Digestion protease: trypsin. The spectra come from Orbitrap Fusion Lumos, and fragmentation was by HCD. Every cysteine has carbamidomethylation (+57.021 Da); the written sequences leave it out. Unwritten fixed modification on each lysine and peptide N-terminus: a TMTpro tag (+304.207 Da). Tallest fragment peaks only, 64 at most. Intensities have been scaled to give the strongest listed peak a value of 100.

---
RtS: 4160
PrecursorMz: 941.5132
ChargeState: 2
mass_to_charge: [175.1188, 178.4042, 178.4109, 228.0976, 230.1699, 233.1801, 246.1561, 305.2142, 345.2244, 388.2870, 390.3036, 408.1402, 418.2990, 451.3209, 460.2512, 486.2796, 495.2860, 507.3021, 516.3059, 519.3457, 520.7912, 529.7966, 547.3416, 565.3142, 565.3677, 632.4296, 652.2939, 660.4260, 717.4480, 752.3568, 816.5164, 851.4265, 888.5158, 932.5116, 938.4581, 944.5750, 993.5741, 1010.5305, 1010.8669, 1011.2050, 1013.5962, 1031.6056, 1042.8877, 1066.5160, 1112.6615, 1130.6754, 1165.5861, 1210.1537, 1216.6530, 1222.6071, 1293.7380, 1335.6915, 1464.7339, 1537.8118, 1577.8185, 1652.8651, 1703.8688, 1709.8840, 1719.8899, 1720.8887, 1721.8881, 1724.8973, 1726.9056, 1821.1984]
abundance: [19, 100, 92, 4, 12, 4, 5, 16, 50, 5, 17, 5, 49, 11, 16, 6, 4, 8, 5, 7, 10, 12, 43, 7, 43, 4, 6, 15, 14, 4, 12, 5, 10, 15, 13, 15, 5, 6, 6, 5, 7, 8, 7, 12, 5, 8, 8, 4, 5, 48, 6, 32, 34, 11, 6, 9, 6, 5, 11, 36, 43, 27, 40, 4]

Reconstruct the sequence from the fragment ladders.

A neutral mass of 1881.012 Da follows from the precursor at m/z 941.5132 with charge 2+.

y series, reading in from the C-terminus, initial value water plus a proton (19.018):
y1 175.1188: +156.1010 = R
y2 246.1561: +71.0373 = A
y3 345.2244: +99.0683 = V
y4 460.2512: +115.0268 = D
y6 752.3568: +292.1056 = a gap that fits E + Y (order open)
y7 851.4265: +99.0697 = V
y8 938.4581: +87.0316 = S
y9 1066.5160: +128.0579 = Q
y10 1165.5861: +99.0701 = V
y11 1222.6071: +57.0210 = G
y12 1335.6915: +113.0844 = L/I
y13 1464.7339: +129.0424 = E
From the last y ion to the intact peptide (MH+): 417.29 = L/I with the terminal +304.21

Reading from the N-terminal end, the b series starts at a proton (1.007):
b1 418.2990: +417.2917 = L/I with the terminal +304.21
b2 547.3416: +129.0426 = E
b3 660.4260: +113.0844 = L/I
b4 717.4480: +57.0220 = G
b5 816.5164: +99.0684 = V
b6 944.5750: +128.0586 = Q
b7 1031.6056: +87.0306 = S
b8 1130.6754: +99.0698 = V
b9 1293.7380: +163.0626 = Y
b11 1537.8118: +244.0738 = a gap that fits D + E, or M(+15.99) + P (order open)
Taking water and the last b ion from MH+ leaves 326.20 = a gap that this step does not resolve

Given the precursor mass, the b ion at 1293.7380 and the y ion at 460.2512 break bonds that are 129.04 apart: E

The assignment is LEIGVQSVYEDVAR, and calculation gives its mass as 1881.017 Da. The ladders do not distinguish L from I.

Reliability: very strong
Peak annotations: 345.22 (y3) | 418.30 (b1) | 1222.61 (y11) | 547.34 (b2) | 1464.73 (y13) | 1335.69 (y12) | 175.12 (y1) | 390.30 (a1) | 460.25 (y4) | 305.21 (intact tag) | 944.58 (b6) | 660.43 (b3) | 932.51 (parent-H2O^2) | 717.45 (b4) | 938.46 (y8) | 816.52 (b5) | 1066.52 (y9) | 1537.81 (b11) | 1031.61 (b7) | 1165.59 (y10) | 1130.68 (b8) | 1013.60 (b7-H2O) | 519.35 (a2) | 1293.74 (b9) | 246.16 (y2) | 1112.66 (b8-H2O) | 851.43 (y7) | 408.14 (internal YED) | 632.43 (a3) | 752.36 (y6)